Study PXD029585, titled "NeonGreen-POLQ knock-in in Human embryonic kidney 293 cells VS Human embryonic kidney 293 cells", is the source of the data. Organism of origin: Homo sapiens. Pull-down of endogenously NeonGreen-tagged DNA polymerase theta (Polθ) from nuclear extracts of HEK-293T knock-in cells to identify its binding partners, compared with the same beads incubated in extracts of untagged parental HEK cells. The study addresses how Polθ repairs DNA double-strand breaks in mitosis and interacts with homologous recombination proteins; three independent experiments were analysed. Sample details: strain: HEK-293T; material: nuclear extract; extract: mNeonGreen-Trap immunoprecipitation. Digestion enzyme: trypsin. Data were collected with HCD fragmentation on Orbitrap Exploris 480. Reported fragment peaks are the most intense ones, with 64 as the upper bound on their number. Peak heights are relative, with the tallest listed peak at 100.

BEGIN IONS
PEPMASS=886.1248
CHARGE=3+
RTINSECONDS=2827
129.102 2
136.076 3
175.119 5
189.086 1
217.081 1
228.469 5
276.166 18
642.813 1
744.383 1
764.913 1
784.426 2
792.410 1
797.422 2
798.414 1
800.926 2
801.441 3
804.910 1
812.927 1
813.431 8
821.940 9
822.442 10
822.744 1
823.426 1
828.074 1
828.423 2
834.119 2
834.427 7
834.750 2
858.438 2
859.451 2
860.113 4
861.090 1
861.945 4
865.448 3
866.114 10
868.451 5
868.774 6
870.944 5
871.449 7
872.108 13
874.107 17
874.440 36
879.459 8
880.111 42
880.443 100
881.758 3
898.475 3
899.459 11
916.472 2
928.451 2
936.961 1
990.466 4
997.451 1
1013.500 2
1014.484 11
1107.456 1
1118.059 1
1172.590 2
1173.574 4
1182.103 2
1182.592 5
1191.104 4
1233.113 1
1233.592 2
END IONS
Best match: LNGTLREDDNRILRPWQSSETR
Confidence: fairly confident
PTMs: none
Molecular formula: C111H182N38O38
Precursor mass error: +1.8 ppm
Share of listed intensity explained: 62%
Bonds covered: 8 of 21
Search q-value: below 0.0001
Source protein: Splicing factor 1 (SF1, Q15637)
Position in protein: 250-271
Observed mass: 2655.353 Da
Explained peaks: 175.119 [y1] | 189.086 [internal-SE-CO] | 217.081 [internal-SE] | 276.166 [y2] | 642.813 [b11(2+)] | 764.913 [y12(2+)] | 784.426 [b7] | 812.927 [y13-H2O(2+)] | 813.431 [y13-NH3(2+)] | 821.940 [y13(2+)] | 822.442 [y13(2+) iso1] | 870.944 [y14-NH3(2+)] | 871.449 [y14-NH3(2+) iso1] | 879.459 [y14(2+)] | 880.111 [prec-H2O(3+)] | 880.443 [prec-NH3(3+)] | 899.459 [b8] | 928.451 [y15-NH3(2+)] | 936.961 [y15(2+)] | 990.466 [y8] | 997.451 [b9-NH3] | 1014.484 [b9] | 1118.059 [b19-NH3(2+)] | 1182.103 [b20-H2O(2+)] | 1182.592 [b20-NH3(2+)] | 1191.104 [b20(2+)] | 1233.113 [b21-NH3(2+)]